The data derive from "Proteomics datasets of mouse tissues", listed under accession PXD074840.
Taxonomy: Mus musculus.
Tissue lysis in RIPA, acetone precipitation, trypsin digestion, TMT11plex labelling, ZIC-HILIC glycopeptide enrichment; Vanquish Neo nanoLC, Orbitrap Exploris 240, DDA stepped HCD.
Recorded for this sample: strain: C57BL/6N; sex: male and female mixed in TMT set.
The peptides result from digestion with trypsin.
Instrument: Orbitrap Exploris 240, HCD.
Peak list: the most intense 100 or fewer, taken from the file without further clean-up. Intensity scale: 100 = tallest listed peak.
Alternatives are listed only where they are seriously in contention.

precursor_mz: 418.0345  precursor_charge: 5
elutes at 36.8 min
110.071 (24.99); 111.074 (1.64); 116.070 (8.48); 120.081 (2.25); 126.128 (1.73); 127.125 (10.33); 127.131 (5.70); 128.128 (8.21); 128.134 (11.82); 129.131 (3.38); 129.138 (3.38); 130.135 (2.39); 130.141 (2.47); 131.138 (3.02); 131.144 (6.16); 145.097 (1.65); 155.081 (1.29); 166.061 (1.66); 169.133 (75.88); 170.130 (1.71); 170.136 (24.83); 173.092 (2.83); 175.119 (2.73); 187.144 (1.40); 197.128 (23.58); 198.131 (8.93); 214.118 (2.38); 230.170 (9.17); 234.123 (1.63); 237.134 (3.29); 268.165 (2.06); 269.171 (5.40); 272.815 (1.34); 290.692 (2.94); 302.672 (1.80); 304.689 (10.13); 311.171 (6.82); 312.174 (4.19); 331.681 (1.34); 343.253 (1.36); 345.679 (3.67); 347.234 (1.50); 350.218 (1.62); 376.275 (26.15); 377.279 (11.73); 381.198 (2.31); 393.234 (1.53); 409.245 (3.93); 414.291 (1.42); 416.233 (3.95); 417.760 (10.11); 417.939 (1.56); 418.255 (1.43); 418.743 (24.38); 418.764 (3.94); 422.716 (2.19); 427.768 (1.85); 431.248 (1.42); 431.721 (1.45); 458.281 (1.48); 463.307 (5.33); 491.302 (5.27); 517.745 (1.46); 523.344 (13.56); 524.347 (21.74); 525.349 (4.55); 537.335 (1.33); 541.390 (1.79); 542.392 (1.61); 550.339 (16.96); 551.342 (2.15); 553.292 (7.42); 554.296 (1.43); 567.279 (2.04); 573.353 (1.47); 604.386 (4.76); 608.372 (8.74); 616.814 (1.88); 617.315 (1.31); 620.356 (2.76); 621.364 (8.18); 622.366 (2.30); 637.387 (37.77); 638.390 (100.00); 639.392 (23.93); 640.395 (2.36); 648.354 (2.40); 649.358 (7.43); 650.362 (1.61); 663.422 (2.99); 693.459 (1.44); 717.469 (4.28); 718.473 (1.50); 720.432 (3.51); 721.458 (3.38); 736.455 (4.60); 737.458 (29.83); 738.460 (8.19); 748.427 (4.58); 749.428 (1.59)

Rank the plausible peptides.
1. [TMT6plex]-ADHHATN[Deamidated]GVVHLIDK[TMT6plex]: 95%

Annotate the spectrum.
immonium H 110.071
immonium H isotope 111.074
tag reporter 126.128
tag reporter 127.125
tag reporter 127.131
tag reporter 128.128
tag reporter 128.134
tag reporter 129.131
tag reporter 129.138
tag reporter 130.135
tag reporter 130.141
tag reporter 131.138
tag reporter 131.144
tag ion 230.170
b4++ 345.679
y1+ 376.275
y1+ isotope 377.279
b5++ 381.198
b2+ 416.233
b6-H2O++ 422.716
y5++ 427.768
b6++ 431.721
y2+ 491.302
b8++ 517.745
b3+ 553.292
b3+ isotope 554.296
b9++ 567.279
y3+ 604.386
b10++ 616.814
b10++ isotope 617.315
y4+ 717.469
y4+ isotope 718.473

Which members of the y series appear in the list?
y1, y2, y3, y4 and y5.